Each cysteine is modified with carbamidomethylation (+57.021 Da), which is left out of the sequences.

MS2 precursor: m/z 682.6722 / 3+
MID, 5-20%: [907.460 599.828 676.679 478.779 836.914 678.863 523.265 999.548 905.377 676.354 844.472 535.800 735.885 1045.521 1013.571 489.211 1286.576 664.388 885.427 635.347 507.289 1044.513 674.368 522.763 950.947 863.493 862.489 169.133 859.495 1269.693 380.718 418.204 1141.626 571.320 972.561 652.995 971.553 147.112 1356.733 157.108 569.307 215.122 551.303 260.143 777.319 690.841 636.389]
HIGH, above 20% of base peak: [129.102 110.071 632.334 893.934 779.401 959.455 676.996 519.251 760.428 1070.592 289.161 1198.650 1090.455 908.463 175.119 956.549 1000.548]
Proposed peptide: KMNDSNSAGAGGPVKITENR (very strong, 99%)
Elemental formula: C82H140N28O31S | Calculated monoisotopic mass: 2044.9960 Da | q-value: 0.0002 | Organism: Homo sapiens | Measured neutral mass: 2044.995 Da | Order not fixed by the main ion series: none
Identified fragments: 157.108 (y1-H2O) | 175.119 (y1) | 260.143 (b2) | 289.161 (y2) | 380.718 (y6++) | 418.204 (y3) | 478.779 (y8++) | 489.211 (b4) | 507.289 (y9++) | 519.251 (y4) | 535.800 (y10++) | 571.320 (y11++) | 599.828 (y12++) | 632.334 (y5) | 635.347 (y13++) | 676.996 (parent-NH3+++) | 678.863 (y14++) | 735.885 (y15++) | 760.428 (y6) | 777.319 (b7) | 779.401 (y16++) | 836.914 (y17++) | 859.495 (y7) | 885.427 (y18-NH3++) | 893.934 (y18++) | 905.377 (b9) | 950.947 (y19-NH3++) | 956.549 (y8) | 959.455 (y19++) | 1013.571 (y9) | 1070.592 (y10) | 1090.455 (b12) | 1141.626 (y11) | 1198.650 (y12) | 1269.693 (y13) | 1286.576 (b14)
Likely interfering peptide: RHTGVIPTHHQFITNER (3+, m/z 681.69): 551.303 (b5) | 664.388 (b6) | 862.489 (b8) | 907.460 (y7) | 999.548 (b9) | 1044.513 (y8)

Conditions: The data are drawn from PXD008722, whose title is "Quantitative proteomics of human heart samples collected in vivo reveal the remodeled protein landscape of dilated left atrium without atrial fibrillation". Sampled organism(s): Homo sapiens. Sample details: material: right atrium biopsy; clinical group: mitral valve regurgitation; fraction: 12. Proteins were digested with trypsin. Measured on Q Exactive (HCD).